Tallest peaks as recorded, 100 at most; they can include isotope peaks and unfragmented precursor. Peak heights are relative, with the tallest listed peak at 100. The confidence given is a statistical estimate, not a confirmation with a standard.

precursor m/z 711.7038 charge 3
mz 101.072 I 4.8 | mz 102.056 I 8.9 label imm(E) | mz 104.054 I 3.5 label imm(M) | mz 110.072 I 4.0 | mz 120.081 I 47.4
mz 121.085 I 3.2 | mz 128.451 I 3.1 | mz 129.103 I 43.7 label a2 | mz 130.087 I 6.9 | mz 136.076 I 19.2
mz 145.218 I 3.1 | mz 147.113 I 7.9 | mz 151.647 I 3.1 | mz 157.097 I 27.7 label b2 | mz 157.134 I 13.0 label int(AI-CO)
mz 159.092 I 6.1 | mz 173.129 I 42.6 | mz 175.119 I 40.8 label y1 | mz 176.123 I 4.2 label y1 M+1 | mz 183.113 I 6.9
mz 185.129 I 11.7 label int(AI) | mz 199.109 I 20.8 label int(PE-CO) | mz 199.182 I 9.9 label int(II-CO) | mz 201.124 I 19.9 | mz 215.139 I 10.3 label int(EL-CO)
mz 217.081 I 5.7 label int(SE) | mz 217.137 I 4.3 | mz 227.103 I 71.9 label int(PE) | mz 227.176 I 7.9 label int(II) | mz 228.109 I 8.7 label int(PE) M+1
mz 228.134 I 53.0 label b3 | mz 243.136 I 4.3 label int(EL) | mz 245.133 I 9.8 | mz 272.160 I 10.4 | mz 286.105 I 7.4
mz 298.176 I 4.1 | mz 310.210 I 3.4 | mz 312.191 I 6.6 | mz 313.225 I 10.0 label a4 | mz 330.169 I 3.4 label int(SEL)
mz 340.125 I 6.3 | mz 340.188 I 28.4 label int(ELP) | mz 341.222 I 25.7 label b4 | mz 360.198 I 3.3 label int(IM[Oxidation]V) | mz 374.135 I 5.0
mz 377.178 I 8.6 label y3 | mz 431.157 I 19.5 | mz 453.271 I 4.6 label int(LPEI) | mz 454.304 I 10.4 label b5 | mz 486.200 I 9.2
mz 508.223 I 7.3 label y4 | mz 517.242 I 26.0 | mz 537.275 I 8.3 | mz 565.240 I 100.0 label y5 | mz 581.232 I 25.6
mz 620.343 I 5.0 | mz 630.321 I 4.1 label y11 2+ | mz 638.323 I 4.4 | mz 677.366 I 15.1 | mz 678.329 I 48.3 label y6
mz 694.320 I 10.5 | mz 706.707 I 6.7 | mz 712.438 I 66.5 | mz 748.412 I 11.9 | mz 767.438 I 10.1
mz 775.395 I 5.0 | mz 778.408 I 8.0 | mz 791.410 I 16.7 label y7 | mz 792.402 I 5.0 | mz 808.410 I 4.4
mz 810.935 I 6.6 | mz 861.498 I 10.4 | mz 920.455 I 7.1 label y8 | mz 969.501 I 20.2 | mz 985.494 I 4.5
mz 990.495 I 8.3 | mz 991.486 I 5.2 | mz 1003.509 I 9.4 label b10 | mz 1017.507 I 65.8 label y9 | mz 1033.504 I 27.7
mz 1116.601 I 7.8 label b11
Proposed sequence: GVAIIM[Oxidation]VSSELPEILGMSDR, 0.99
Modified residues: oxidation on M6
Chemical formula: C91H157N23O31S2
Calculated mass: 2132.0857 Da
From protein: Ribose import ATP-binding protein RbsA (rbsA, P36947)
Location: 443-462
Stretches of unproven order: G1-V2, M6-S9, S18-D19

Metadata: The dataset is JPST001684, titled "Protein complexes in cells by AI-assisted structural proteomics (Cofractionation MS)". organism=Bacillus subtilis subsp. subtilis str. 168. Recorded for this sample: strain: 168. Digestion of the proteins employed trypsin. MS/MS acquired on Q Exactive.